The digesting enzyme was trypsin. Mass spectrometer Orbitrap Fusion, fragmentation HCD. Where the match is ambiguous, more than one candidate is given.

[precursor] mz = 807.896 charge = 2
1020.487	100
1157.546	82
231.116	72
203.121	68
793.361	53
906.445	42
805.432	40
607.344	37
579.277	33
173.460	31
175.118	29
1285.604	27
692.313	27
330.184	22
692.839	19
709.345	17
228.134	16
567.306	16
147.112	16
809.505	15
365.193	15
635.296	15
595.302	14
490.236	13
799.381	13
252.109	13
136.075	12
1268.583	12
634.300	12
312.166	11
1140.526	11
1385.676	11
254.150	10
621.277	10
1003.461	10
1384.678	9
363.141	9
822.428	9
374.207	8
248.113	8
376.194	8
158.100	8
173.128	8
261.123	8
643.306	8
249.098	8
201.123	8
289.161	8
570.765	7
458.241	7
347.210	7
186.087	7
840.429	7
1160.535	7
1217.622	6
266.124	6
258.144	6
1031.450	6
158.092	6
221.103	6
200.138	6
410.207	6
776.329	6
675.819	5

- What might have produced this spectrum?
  {"MVVQHNLTAMNSNR": "firm"}

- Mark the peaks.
  1020.487 y9, 1157.546 y10, 231.116 b2, 203.121 a2, 793.361 y7, 906.445 y8, 579.277 y10²⁺, 175.118 y1, 1285.604 y11, 692.313 y6, 330.184 b3, 692.839 y12²⁺, 709.345 b6, 228.134 internal-VQ, 567.306 a5, 365.193 internal-VQH, 595.302 b5, 490.236 y4, 799.381 p-NH3²⁺, 252.109 internal-HN, 1268.583 y11-NH3, 634.300 y11-H2O²⁺, 1140.526 y10-NH3, 1385.676 y12 M+1, 621.277 y5, 1003.461 y9-NH3, 1384.678 y12, 822.428 b7, 376.194 y3, 643.306 y11²⁺, 289.161 y2, 570.765 y10-NH3²⁺, 458.241 b4, 266.124 internal-QH, 158.092 y1-NH3, 200.138 internal-VQ-CO, 776.329 y7-NH3

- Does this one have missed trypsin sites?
  No missed sites.

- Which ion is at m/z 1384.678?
  The signal at m/z 1384.678 is annotated y12: the last 12 residues (VQHNLTAMNSNR), charge 1+.